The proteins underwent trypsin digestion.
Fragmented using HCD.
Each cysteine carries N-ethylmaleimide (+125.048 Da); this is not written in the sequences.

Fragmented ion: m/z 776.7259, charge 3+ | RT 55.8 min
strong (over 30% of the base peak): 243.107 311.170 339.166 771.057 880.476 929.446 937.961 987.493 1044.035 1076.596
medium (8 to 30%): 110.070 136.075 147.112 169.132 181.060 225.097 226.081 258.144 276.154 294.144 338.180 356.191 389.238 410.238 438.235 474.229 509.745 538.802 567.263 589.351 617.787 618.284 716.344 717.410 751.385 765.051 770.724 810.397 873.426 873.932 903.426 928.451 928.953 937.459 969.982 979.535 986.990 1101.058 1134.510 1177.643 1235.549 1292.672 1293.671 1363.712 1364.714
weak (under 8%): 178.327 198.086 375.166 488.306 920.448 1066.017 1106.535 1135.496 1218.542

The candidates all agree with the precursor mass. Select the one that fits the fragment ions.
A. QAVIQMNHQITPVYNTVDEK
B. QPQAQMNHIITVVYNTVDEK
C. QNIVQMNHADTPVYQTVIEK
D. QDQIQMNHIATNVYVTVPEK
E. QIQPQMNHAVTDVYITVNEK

Pick C, QNIVQMNHADTPVYQTVIEK.

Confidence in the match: high
Labelled peaks: 147.112: y1 | 276.154: y2 | 389.238: y3 | 488.306: y4 | 589.351: y5 | 717.410: y6 | 880.476: y7 | 979.535: y8 | 1076.596: y9 | 538.802: y9++ | 1177.643: y10 | 1292.672: y11 | 1363.712: y12 | 873.426: y15++ | 937.459: y16++ | 986.990: y17++ | 243.107: b2 | 356.191: b3 | 258.144: y2-H2O | 928.451: y16-H2O++ | 928.953: y16-NH3++ | 225.097: b2-H2O | 226.081: b2-NH3 | 338.180: b3-H2O | 339.166: b3-NH3 | 438.235: b4-NH3 | 810.397: b7-H2O | 474.229: b8-H2O++ | 509.745: b9-H2O++ | 567.263: b10-H2O++ | 1235.549: b11-NH3 | 617.787: b11-H2O++ | 770.724: precursor-H2O+++ | 771.057: precursor-NH3+++ | 110.070: imm. H | 136.075: imm. Y | 618.284: b11-H2O++ iso1 | 873.932: y15++ iso1 | 929.446: y16-NH3++ iso1 | 1293.671: y11 iso1 | 1364.714: y12 iso1